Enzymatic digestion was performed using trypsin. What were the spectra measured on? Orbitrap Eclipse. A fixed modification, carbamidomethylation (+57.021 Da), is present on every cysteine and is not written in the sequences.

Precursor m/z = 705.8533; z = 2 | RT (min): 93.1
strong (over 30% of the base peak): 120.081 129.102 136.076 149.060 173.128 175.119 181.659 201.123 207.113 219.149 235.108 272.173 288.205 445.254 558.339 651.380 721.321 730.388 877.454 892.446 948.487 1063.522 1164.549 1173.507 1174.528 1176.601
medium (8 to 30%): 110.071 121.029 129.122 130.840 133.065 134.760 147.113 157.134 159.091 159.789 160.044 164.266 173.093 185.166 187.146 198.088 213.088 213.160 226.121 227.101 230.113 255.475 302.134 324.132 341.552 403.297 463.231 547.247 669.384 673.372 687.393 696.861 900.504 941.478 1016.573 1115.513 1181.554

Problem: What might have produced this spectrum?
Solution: AYLDAFGDIGAAAR
Confidence: 0.99

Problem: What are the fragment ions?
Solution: Imm-F (120.081); Imm-Y (136.076); y(1) (175.119); a(2) (207.113); b(2) (235.108); y(5) (445.254); y(6) (558.339); y(7) (673.372); precursor-H2O 2+ (696.861); y(8) (730.388); y(9) (877.454); y(10) (948.487); y(11) (1063.522); y(12) (1176.601)

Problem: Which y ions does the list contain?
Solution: y1, y5, y6, y7, y8, y9, y10, y11 and y12.

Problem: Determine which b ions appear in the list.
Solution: b2.

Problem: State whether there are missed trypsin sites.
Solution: None.

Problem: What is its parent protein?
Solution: Conserved protein (Rv1186c, O50442), residues 481 to 494.